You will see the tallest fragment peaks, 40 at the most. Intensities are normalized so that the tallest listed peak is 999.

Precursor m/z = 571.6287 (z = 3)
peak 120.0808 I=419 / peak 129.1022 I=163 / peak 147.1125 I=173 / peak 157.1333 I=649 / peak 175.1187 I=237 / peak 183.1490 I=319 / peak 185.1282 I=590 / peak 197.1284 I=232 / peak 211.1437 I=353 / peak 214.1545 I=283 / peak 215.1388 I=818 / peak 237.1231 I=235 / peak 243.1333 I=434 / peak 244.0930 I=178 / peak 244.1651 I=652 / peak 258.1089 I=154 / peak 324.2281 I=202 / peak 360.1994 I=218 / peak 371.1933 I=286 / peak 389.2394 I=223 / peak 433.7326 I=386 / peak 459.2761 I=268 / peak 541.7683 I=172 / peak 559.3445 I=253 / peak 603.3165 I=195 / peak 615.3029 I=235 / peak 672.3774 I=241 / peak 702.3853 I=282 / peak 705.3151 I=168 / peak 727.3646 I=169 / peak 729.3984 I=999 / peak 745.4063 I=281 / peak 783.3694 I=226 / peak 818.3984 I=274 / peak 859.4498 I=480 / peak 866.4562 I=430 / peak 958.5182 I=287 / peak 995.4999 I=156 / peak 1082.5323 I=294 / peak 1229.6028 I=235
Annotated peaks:
175.1187 y1 +R
360.1994 y3 +NA
672.3774 y6 +NVV
729.3984 y7 +G
866.4562 y8 +H
433.7326 y8++
995.4999 y9 +E
1082.5323 y10 +S
541.7683 y10++
1229.6028 y11 +F
615.3029 y11++
243.1333 b2 +LE
371.1933 b3 +Q
727.3646 y13-NH3++
215.1388 a2
258.1089 int(EQ)
120.0808 imm F
Best candidate: LEQIFSEHGNVVNAR (0.99)
Molecular formula: C74H117N23O24
Theoretical neutral mass: 1711.8642 Da
Mass error: +0.1 ppm
Share of listed intensity explained: 46%
Cleavages seen: 10 of 14
Source protein: RRM domain-containing protein (LOC100810381, I1JXD6)
Location: 236-250
Taxon: Glycine max
Measured neutral mass: 1711.864 Da
Order not shown by the fragments: L1-E2, N10-V12, N13-A14
Apparently also in the isolation window: ALVNADGIIEK, charge 2, m/z 571.82; its peaks: y1 147.1125, b2 185.1282, y3 389.2394, y5 559.3445, y7 745.4063, y8 859.4498, y9 958.5182

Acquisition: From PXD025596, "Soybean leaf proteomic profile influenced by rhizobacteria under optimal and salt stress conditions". The specimen is from Glycine max. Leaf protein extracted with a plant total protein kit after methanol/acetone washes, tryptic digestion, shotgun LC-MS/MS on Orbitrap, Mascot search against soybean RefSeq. Sample conditions: material: leaf; setting: growth chamber, vermiculite; time: 28 days after planting. Digestion protease: trypsin. Measured on Q Exactive HF.